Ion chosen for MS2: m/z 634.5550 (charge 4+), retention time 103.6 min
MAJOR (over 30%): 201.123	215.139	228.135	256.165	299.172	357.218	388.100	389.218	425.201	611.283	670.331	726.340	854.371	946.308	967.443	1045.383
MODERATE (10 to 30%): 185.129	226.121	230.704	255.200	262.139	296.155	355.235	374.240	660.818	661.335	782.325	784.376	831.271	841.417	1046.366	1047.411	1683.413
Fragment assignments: 262.139 y2, 425.201 y3, 611.283 y4, 854.371 y6, 967.443 y7, 228.135 b2, 299.172 b3, 670.331 b6, 841.417 b15^2, 660.818 y10-H2O^2
Suggested sequence: VQALEEANNDLENKIQDWYDK (confidence 0.90)
PTMs: none | Molecular formula: C110H167N29O40 | Monoisotopic mass: 2534.1925 Da | Precursor error: -0.6 ppm | Bond coverage: 8 of 20 | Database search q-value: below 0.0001 | Species: Homo sapiens | Precursor neutral mass: 2534.191 Da | Order not fixed by the main ion series: V1-Q2, L4-E6, A7-K14, Q16-D17, D20-K21

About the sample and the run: The sample analysed here came from Mus musculus. Digest: trypsin. The mass spectrometer used was Orbitrap Exploris 480, with HCD as the fragmentation method.